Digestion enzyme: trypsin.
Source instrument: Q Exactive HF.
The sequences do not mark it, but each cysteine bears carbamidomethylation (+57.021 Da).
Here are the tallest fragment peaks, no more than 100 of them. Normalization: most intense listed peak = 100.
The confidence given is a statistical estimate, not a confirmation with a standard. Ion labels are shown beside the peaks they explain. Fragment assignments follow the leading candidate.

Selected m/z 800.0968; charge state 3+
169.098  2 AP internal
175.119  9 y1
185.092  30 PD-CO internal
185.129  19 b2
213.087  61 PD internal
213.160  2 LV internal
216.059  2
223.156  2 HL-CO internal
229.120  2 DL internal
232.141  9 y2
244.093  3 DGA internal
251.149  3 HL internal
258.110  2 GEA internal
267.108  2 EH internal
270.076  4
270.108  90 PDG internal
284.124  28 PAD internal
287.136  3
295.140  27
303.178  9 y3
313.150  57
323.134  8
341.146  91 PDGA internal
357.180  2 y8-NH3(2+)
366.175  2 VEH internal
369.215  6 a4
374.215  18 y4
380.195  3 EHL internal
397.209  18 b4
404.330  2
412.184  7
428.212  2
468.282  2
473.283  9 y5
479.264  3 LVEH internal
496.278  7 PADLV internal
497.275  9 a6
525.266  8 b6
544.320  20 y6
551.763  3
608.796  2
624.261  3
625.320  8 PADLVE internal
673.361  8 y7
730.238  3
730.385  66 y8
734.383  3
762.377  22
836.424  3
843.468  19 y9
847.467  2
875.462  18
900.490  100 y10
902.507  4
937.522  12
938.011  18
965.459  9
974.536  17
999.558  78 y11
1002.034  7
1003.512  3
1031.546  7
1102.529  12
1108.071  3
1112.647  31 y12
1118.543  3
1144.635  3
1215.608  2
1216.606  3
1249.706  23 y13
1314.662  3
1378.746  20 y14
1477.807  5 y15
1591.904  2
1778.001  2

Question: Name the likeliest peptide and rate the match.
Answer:
1) ALPDGAPADLVEHLVGIGEAVAAGR | 99%

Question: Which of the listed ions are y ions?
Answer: y1, y2, y3, y4, y5, y6, y7, y8, y9, y10, y11, y12, y13, y14 and y15.

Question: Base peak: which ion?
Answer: m/z 900.490 is identified as y10, representing the last 10 residues (GIGEAVAAGR), charge 1+.

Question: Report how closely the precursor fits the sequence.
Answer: The theoretical m/z is 800.0957, which gives an error of +1.4 ppm.